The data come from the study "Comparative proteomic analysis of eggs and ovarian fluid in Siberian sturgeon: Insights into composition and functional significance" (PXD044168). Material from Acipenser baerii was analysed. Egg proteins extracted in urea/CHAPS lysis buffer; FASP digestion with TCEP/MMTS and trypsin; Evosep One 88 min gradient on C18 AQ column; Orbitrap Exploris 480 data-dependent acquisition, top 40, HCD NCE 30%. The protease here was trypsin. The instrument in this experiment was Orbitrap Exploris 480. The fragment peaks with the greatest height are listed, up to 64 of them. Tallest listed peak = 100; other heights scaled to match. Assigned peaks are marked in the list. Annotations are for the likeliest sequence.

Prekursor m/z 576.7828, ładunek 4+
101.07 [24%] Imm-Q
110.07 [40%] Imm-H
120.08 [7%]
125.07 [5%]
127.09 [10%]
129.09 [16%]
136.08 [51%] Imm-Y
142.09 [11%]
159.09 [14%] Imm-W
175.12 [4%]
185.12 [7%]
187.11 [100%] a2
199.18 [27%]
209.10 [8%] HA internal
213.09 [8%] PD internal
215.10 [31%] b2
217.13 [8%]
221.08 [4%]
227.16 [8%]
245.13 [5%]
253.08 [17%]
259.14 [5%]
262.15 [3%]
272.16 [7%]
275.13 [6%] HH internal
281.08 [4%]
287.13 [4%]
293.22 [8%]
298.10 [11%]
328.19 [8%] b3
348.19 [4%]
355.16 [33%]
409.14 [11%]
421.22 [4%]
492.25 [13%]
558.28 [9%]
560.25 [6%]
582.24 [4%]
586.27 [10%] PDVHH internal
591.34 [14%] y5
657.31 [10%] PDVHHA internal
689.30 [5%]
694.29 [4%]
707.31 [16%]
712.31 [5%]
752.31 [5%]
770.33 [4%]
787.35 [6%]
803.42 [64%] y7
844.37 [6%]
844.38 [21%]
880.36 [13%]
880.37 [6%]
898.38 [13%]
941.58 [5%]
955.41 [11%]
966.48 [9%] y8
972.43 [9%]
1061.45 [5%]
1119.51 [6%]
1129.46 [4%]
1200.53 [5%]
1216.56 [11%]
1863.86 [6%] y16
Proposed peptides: {"DVIIWGNHSSTQYPDVHHAK": "90%"}
Monoisotopic mass: 2303.1083 Da
Error: -2.7 ppm
Explained intensity: 49%
Residues whose order the peaks leave open: D1-V2, W5-Q12, P14-D15, V16-K20